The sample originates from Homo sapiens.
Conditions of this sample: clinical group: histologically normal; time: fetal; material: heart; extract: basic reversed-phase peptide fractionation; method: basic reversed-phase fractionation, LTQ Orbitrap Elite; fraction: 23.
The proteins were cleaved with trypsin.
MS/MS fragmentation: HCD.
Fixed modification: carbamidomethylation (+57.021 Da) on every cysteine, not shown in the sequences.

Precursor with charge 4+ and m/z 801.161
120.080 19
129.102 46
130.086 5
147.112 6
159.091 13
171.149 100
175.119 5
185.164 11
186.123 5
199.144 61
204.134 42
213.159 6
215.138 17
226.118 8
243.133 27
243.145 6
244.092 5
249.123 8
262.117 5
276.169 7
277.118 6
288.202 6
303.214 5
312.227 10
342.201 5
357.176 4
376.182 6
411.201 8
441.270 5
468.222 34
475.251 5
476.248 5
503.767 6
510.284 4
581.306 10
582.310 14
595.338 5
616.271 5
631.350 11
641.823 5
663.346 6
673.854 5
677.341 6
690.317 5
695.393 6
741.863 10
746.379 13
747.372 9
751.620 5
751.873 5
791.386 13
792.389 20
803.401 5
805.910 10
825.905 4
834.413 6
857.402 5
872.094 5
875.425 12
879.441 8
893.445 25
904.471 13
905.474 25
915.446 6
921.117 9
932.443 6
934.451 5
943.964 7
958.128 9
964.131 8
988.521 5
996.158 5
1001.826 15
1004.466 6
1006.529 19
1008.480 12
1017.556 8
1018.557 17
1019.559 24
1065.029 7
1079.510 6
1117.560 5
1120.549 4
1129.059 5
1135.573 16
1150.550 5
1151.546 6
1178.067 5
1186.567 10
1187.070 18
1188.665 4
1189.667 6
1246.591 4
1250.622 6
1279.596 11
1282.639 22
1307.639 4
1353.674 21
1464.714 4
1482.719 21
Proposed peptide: VVIEFNKDQLEEFKEAFELFDRVGDGK
Probability: 0.99
Alternatives: nothing close
Chemical formula: C146H221N35O46; Explained intensity: 68%; From protein: Myosin light chain 6B (MYL6B, P14649); Protein's organism: Homo sapiens; Observed mass: 3200.615 Da
Ions assigned: immonium F (120.080), y1-H2O (129.102), y1-NH3 (130.086), y1 (147.112), a2 (171.149), internal VI-CO (185.164), y2-H2O (186.123), b2 (199.144), y2 (204.134), internal VI (213.159), internal IE-CO (215.138), internal IE (243.133), internal NK (243.145), internal DQ (244.092), internal EF-CO (249.123), internal FN (262.117), internal FK (276.169), internal EF (277.118), b3 (312.227), internal VIE (342.201), internal DQL (357.176), y4 (376.182), b4 (441.270), y5 (475.251), internal FKEA (476.248), y9++ (503.767), y6 (631.350), y11++ (641.823), y12++ (677.341), y13++ (741.863), y7 (746.379), y25++++ (751.620), y25++++ M+1 (751.873), y20+++ (791.386), y14++ (805.910), y22+++ (872.094), y15++ (879.441), y8 (893.445), y23+++ (921.117), y16++ (943.964), y24+++ (964.131), y9-H2O (988.521), y25+++ (1001.826), y9 (1006.529), y17++ (1008.480), y18++ (1065.029), y10-H2O (1117.560), y19-NH3++ (1120.549), y19++ (1129.059), y10 (1135.573), y20-NH3++ (1178.067), y20++ (1186.567), y20++ M+1 (1187.070), y21++ (1250.622), y11 (1282.639), y22++ (1307.639), y12 (1353.674), y13-H2O (1464.714), y13 (1482.719)